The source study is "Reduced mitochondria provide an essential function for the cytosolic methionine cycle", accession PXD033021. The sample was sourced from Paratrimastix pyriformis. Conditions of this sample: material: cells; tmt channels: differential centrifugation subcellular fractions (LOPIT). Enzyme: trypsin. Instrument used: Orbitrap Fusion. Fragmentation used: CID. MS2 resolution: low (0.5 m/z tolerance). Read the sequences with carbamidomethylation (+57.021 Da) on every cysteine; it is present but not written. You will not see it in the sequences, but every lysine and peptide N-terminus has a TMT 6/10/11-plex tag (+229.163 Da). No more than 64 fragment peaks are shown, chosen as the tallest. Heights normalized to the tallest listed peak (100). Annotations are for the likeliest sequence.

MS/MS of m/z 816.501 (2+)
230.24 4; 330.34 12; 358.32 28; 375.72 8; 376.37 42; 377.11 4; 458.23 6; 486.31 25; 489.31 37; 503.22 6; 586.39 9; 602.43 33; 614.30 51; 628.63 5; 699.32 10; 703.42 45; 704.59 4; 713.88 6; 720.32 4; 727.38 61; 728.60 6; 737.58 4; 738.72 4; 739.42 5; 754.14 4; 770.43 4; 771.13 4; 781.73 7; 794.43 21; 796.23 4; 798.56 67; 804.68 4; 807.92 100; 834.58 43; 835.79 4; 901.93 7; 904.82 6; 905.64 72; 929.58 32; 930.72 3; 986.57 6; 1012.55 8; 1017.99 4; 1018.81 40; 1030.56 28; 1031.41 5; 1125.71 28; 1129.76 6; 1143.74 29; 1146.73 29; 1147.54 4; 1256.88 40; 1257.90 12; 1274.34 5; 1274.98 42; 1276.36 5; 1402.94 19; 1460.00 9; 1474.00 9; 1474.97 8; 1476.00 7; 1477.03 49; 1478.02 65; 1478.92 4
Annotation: 376.37 is y1 +K; 489.31 is y2 +L; 602.43 is y3 +L; 703.42 is y4 +T; 834.58 is y5 +M; 905.64 is y6 +A; 1018.81 is y7 +L; 1146.73 is y8 +Q; 1274.98 is y9 +Q; 358.32 is b1 +Q; 486.31 is b2 +Q; 614.30 is b3 +Q; 727.38 is b4 +L; 798.56 is b5 +A; 929.58 is b6 +M; 1030.56 is b7 +T; 1143.74 is b8 +L; 1256.88 is b9 +L; 1129.76 is y8-NH3; 1012.55 is b7-H2O; 1125.71 is b8-H2O; 330.34 is a1; 458.23 is a2; 586.39 is a3; 807.92 is prec-H2O 2+; 704.59 is y4 isotope; 930.72 is b6 isotope; 1031.41 is b7 isotope; 1147.54 is y8 isotope; 1257.90 is b9 isotope
Likeliest peptide: QQQLAMTLLK
Probability correct: 99%
Runners-up: nothing close
Modified residues: only the fixed ones | Molecular formula: C67[13C]8H132N16[15N]2O19S | Calculated mass: 1630.9846 Da | Intensity explained: 75% | Cleavages seen: 9 of 9 | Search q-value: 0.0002 | Observed mass: 1630.987 Da